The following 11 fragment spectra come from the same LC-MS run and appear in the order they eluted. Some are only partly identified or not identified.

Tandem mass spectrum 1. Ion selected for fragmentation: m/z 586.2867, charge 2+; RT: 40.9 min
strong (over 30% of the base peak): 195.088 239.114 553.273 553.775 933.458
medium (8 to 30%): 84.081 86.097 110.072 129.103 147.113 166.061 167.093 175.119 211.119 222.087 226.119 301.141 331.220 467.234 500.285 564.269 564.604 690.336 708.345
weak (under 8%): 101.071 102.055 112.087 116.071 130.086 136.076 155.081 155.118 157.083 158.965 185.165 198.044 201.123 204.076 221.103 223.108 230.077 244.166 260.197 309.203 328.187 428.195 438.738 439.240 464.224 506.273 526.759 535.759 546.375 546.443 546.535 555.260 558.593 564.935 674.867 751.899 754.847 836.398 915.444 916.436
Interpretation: THPQW(+15.99)YPAR
How sure: 90%
Labelled peaks: 101.071 imm(Q) | 110.072 imm(H) | 112.087 imm(R-NH3) | 136.076 imm(Y) | 175.119 y1 | 211.119 a2 | 221.103 b2-H2O | 239.114 b2 | 428.195 internal PQW(+15.99) | 464.224 b4 | 467.234 y7++ | 506.273 y4 | 535.759 y8++ | 708.345 y5 | 836.398 y6 | 916.436 y7-NH3 | 933.458 y7

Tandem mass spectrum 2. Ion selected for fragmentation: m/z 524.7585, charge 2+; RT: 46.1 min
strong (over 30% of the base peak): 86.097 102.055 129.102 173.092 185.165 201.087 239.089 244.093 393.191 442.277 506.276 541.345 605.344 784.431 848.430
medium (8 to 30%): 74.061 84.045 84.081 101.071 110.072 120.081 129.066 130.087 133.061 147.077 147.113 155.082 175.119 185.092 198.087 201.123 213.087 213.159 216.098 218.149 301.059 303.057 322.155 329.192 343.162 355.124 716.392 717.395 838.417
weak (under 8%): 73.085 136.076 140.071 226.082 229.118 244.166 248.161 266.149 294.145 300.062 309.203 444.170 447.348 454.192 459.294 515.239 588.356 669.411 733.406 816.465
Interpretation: AEN(+0.98)QVLAM(+15.99)R
How sure: 98%
Labelled peaks: 84.045 imm(E-H2O) | 86.097 imm(L/I) | 101.071 imm(Q) | 102.055 imm(E) | 173.092 a2 | 175.119 y1 | 201.087 b2 | 322.155 y2 | 329.192 y3-CH4SO | 343.162 internal N(+0.98)QV | 393.191 y3 | 442.277 y4-CH4SO | 444.170 b4 | 506.276 y4 | 541.345 y5-CH4SO | 605.344 y5 | 733.406 y6 | 784.431 y7-CH4SO | 848.430 y7

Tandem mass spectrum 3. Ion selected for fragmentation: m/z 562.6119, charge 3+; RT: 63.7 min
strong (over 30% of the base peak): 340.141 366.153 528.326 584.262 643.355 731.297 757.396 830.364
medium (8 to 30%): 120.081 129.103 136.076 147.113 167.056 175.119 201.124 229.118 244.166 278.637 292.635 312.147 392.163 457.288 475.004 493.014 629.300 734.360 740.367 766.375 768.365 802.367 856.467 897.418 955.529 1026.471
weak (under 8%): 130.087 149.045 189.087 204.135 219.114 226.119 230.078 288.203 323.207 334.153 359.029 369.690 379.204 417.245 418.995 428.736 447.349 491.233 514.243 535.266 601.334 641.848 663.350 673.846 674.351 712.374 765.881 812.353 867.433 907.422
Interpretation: HW(+15.99)PFM(+15.99)VVNDAGRPK
How sure: 70%
Could also be: other - 30%
Labelled peaks: 120.081 imm(F) | 129.103 y1-H2O | 130.087 y1-NH3 | 147.113 y1 | 230.078 internal ND | 244.166 y2 | 292.635 b4++ | 312.147 a2 | 340.141 b2 | 366.153 b5++ | 379.204 y7++ | 392.163 internal PFM(+15.99) | 428.736 y8++ | 457.288 y4 | 491.233 internal PFM(+15.99)V | 528.326 y5 | 584.262 b4 | 641.848 y12-CH4SO++ | 643.355 y6 | 673.846 y12++ | 674.351 y12++ isotope | 731.297 b5 | 740.367 y7-NH3 | 757.396 y7 | 765.881 y13-H2O++ | 766.375 y13-NH3++ | 802.367 a6 | 812.353 b6-H2O | 830.364 b6 | 856.467 y8 | 955.529 y9

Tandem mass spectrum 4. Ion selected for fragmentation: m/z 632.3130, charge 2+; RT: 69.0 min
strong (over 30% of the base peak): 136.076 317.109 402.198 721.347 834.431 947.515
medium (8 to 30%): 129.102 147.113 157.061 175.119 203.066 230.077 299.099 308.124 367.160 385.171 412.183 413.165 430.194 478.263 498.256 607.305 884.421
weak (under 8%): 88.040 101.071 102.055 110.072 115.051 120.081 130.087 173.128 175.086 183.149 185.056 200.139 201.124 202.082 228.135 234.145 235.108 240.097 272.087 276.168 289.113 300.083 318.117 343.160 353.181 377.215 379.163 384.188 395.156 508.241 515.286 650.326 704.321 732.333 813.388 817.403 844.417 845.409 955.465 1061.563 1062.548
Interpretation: SN(+0.98)NIINETTTR
How sure: 80%
Could also be: SNN(+0.98)IINETTTR - 20%
Too few site-determining ions to place the modification firmly.
Labelled peaks, assuming the first: 102.055 imm(E) | 175.119 y1 | 185.056 b2-H2O | 200.139 internal NI-CO | 202.082 internal N(+0.98)N-CO | 203.066 b2 | 228.135 internal NI | 230.077 internal N(+0.98)N | 276.168 y2 | 289.113 a3 | 299.099 b3-H2O | 300.083 b3-NH3 | 317.109 b3 | 343.160 internal N(+0.98)NI | 377.215 y3 | 402.198 a4 | 412.183 b4-H2O | 413.165 b4-NH3 | 430.194 b4 | 478.263 y4 | 607.305 y5 | 704.321 y6-NH3 | 721.347 y6 | 817.403 y7-NH3 | 834.431 y7 | 947.515 y8 | 1061.563 y9

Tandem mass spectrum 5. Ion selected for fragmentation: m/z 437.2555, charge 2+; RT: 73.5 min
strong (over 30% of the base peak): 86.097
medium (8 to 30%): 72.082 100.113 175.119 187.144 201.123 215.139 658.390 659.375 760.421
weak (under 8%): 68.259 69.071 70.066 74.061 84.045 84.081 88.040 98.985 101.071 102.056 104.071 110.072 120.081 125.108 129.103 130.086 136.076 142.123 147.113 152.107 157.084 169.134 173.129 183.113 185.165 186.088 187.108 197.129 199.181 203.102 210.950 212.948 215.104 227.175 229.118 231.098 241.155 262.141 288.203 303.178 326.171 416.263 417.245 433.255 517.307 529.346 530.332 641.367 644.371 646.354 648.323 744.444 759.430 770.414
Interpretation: ITEIELR
How sure: 45%
Could also be: LTELQ(+0.98)LR - 40%; other - 15%
Another sequence also explains some of the peaks.
Labelled peaks, assuming the first: 74.061 imm(T) | 84.045 imm(E-H2O) | 86.097 imm(L/I) | 102.056 imm(E) | 175.119 y1 | 187.144 a2 | 197.129 b2-H2O | 203.102 internal TE-CO | 215.139 b2 | 231.098 internal TE | 288.203 y2 | 326.171 b3-H2O | 417.245 y3 | 530.332 y4 | 641.367 y5-H2O | 659.375 y5 | 760.421 y6

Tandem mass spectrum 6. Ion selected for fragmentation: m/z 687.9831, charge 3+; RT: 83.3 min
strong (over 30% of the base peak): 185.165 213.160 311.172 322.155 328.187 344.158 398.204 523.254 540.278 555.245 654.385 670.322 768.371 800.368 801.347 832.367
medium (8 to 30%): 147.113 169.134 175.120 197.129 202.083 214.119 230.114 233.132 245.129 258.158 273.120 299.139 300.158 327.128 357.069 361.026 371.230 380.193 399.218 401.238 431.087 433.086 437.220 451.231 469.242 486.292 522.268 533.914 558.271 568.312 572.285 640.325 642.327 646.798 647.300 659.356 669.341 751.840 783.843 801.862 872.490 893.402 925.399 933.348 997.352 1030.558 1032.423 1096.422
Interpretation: VLDAPGGGSVLVMEHM(+31.99)DM(+15.99)R
How sure: 35%
Could also be: other - 65%
Labelled peaks: 175.120 y1 | 185.165 a2 | 202.083 internal GGS | 213.160 b2 | 258.158 y2-CH4SO | 300.158 internal LDA | 322.155 y2 | 328.187 b3 | 751.840 y14-CH4SO++ | 783.843 y14++ | 800.368 y15-CH4SO++ | 832.367 y15++ | 893.402 y17-CH4SO++ | 925.399 y17++ | 997.352 y7 | 1032.423 y8-CH4SO | 1096.422 y8

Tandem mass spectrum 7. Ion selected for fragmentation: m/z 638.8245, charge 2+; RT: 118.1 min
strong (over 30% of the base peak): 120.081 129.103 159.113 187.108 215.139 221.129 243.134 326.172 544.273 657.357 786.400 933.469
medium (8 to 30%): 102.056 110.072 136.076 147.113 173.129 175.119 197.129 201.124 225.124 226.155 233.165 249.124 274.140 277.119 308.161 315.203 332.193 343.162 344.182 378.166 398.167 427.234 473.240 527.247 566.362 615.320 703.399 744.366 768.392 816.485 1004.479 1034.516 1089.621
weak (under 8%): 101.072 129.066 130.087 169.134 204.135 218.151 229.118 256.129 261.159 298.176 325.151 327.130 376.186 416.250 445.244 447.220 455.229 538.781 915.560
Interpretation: EITFELPDNAK
How sure: 50%
Could also be: ELTFELPDNAK - 50%
The I/L forms fit the peaks equally well.
Labelled peaks, assuming the first: 102.056 a1 | 120.081 imm(F) | 129.103 y1-H2O | 130.087 y1-NH3 | 147.113 y1 | 201.124 y2-NH3 | 215.139 a2 | 218.151 y2 | 221.129 internal TF-CO | 225.124 b2-H2O | 243.134 b2 | 249.124 internal TF | 277.119 internal FE | 326.172 b3-H2O | 327.130 internal PDN | 332.193 y3 | 344.182 b3 | 378.166 internal TFE | 398.167 internal PDNA | 447.220 y4 | 473.240 b4-H2O | 527.247 y5-NH3 | 544.273 y5 | 657.357 y6 | 768.392 y7-H2O | 786.400 y7 | 933.469 y8 | 1034.516 y9

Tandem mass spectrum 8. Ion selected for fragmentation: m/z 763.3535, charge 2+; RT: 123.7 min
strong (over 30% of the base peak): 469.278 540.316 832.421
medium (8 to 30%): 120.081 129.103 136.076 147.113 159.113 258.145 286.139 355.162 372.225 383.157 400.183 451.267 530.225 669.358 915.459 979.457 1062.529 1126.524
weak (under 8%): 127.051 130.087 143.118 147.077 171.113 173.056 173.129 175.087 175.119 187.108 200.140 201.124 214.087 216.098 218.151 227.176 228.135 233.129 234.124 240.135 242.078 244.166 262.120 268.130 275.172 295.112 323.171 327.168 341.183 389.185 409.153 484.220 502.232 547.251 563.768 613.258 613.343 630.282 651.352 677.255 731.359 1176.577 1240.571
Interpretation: N(+0.98)GLNFM(+15.99)YEAPPGAK
How sure: 95%
Labelled peaks: 120.081 imm(F) | 129.103 y1-H2O | 130.087 y1-NH3 | 136.076 imm(Y) | 143.118 internal GL-CO | 147.113 y1 | 171.113 internal GL | 173.056 b2 | 200.140 y2-H2O | 201.124 y2-NH3 | 218.151 y2 | 228.135 internal LN | 234.124 internal NF-CO | 258.145 a3 | 262.120 internal NF | 268.130 b3-H2O | 275.172 y3 | 286.139 b3 | 295.112 internal FM(+15.99) | 323.171 internal APPG | 372.225 y4 | 383.157 b4-NH3 | 400.183 b4 | 409.153 internal NFM(+15.99) | 469.278 y5 | 530.225 b5-NH3 | 540.316 y6 | 547.251 b5 | 563.768 y10++ | 651.352 y7-H2O | 669.358 y7 | 677.255 b6-NH3 | 731.359 p-CH4SO++ | 832.421 y8 | 915.459 y9-CH4SO | 979.457 y9 | 1062.529 y10-CH4SO | 1126.524 y10 | 1176.577 y11-CH4SO | 1240.571 y11

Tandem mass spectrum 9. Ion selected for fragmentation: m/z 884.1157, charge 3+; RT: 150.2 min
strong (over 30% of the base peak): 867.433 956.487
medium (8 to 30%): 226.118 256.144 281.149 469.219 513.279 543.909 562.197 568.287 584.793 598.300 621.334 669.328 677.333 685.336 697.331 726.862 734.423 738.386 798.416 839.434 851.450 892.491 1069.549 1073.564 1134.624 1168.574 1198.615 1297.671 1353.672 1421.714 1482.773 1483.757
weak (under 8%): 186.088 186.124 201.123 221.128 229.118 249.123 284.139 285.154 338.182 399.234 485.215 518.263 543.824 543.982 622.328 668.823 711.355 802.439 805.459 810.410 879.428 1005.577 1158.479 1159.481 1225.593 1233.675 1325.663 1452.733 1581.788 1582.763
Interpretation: RLENPQEW(+15.99)VGQVEISALSLM(+15.99)YR
How sure: 75%
Could also be: other - 25%
Labelled peaks: 186.088 internal GQ | 201.123 internal IS | 226.118 internal PQ | 229.118 internal VE | 285.154 internal VGQ | 338.182 y2 | 399.234 b3 | 485.215 y3 | 513.279 b4 | 584.793 b9++ | 598.300 y4 | 621.334 y5-CH4SO | 668.823 b11-NH3++ | 677.333 b11++ | 685.336 y5 | 726.862 b12++ | 734.423 y6-CH4SO | 738.386 b6 | 798.416 y6 | 805.459 y7-CH4SO | 839.434 a7 | 851.450 y7-H2O | 867.433 b7 | 892.491 y8-CH4SO | 956.487 y8 | 1005.577 y9-CH4SO | 1069.549 y18++ | 1168.574 b9 | 1198.615 y10 | 1225.593 b10 | 1297.671 y11 | 1325.663 p++ | 1353.672 b11 | 1452.733 b12 | 1482.773 y13 | 1581.788 b13

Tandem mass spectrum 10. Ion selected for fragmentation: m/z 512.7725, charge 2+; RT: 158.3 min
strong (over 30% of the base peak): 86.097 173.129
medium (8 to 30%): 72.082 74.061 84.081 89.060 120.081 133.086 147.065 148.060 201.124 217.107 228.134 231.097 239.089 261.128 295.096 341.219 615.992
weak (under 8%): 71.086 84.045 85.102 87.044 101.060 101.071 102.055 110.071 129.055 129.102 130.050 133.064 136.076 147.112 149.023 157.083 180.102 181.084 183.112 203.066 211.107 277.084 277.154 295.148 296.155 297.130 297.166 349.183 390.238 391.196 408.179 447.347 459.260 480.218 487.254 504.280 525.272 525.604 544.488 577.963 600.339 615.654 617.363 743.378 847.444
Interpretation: LNLYLIM(+15.99)E
How sure: 99%
Labelled peaks: 84.045 imm(E-H2O) | 86.097 imm(L/I) | 102.055 imm(E) | 130.050 y1-H2O | 136.076 imm(Y) | 148.060 y1 | 211.107 b2-NH3 | 228.134 b2 | 231.097 y2-CH4SO | 277.084 y2-H2O | 295.096 y2 | 341.219 b3 | 390.238 internal LYL | 391.196 internal NLY | 408.179 y3 | 487.254 b4-NH3 | 504.280 b4 | 600.339 b5-NH3 | 617.363 b5

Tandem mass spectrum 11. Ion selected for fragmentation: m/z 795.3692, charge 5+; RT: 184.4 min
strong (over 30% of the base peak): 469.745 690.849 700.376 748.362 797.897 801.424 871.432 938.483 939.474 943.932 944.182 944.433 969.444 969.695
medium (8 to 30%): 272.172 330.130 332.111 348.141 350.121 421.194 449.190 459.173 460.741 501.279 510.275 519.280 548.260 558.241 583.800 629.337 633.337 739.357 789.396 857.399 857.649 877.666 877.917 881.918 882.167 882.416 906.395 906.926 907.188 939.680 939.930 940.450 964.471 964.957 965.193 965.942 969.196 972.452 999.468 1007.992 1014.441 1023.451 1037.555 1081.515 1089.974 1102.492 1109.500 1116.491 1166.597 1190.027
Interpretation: VTC(+45.99)VVVDISKDDPEVQFSWFVDDVEVHTAQTQPR plus a potassium ion in place of a proton (+37.956 Da), site not determined
How sure: 90%
Labelled peaks: 272.172 y2 | 330.130 internal VDD | 332.111 b3-H2O | 348.141 internal C(+45.99)VV | 350.121 b3 | 421.194 a4 | 449.190 b4 | 459.173 internal DDVE | 460.741 y8-H2O++ | 469.745 y8++ | 501.279 y4 | 510.275 y9-H2O++ | 519.280 y9++ | 548.260 b5 | 583.800 y10++ | 629.337 y5 | 633.337 y11++ | 690.849 y12++ | 700.376 y6 | 739.357 y13-H2O++ | 748.362 y13++ | 797.897 y14++ | 801.424 y7 | 871.432 y15++ | 906.395 b16++ | 938.483 y8 | 964.471 y16++ | 999.468 y17-NH3++ | 1007.992 y17++ | 1014.441 b18-H2O++ | 1023.451 b18++ | 1037.555 y9 | 1081.515 y18++ | 1109.500 y28+++ | 1116.491 b19++ | 1166.597 y10 | 1190.027 b20++

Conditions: This sample is of Homo sapiens origin. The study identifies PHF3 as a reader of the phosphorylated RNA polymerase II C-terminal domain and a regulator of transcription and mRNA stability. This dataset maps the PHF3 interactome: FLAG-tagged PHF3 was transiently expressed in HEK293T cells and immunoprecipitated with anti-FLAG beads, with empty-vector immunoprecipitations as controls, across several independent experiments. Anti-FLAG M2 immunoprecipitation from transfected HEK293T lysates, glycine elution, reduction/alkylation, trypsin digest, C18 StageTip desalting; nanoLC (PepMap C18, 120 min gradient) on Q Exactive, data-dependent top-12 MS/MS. Sample conditions: strain: HEK293T; material: cells (anti-FLAG immunoprecipitate); treatment: empty vector control; time: 48 h after transfection; extract: glycine eluate, trypsin digest. Proteins were cut into peptides with trypsin. Fragmentation: HCD; instrument: Q Exactive.